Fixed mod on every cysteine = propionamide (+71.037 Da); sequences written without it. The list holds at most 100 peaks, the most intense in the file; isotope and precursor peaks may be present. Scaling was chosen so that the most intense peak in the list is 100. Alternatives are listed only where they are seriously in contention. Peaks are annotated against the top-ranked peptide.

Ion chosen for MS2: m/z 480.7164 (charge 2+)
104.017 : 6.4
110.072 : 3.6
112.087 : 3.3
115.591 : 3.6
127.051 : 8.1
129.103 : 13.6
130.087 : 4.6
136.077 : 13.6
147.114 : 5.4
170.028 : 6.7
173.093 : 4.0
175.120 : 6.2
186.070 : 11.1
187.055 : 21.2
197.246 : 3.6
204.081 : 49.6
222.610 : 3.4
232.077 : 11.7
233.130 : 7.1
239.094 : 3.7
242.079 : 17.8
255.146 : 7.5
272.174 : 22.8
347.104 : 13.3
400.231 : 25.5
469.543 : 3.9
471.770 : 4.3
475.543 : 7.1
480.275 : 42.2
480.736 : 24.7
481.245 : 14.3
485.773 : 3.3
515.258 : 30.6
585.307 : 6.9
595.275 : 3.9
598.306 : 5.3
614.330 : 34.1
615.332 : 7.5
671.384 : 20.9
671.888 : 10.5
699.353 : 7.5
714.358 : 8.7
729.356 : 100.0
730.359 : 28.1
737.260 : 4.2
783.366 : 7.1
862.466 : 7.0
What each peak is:
- 175.120: y1 +R
- 272.174: y2 +P
- 400.231: y3 +Q
- 515.258: y4 +D
- 614.330: y5 +V
- 729.356: y6 +D
- 232.077: b2 +GC
- 347.104: b3 +D
- 255.146: y2-NH3
- 204.081: a2
- 112.087: imm. R-NH3
- 615.332: y5 isotope
- 730.359: y6 isotope
Assignment: GCDVDQPR
P(correct): 0.99
Elemental formula: C37H61N13O15S; Theoretical neutral mass: 959.4131 Da; Mass error: +5.4 ppm; Intensity explained: 52%; Cleavages seen: 6 of 7; Protein: Glutamine--fructose-6-phosphate aminotransferase [isomerizing] (glmS, A0A1M6E4Q7); Stretches of unproven order: G1-C2

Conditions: Material from Desulfofundulus sp. TPOSR was analysed. The peptides result from digestion with trypsin. Acquisition: HCD on Orbitrap Exploris 480.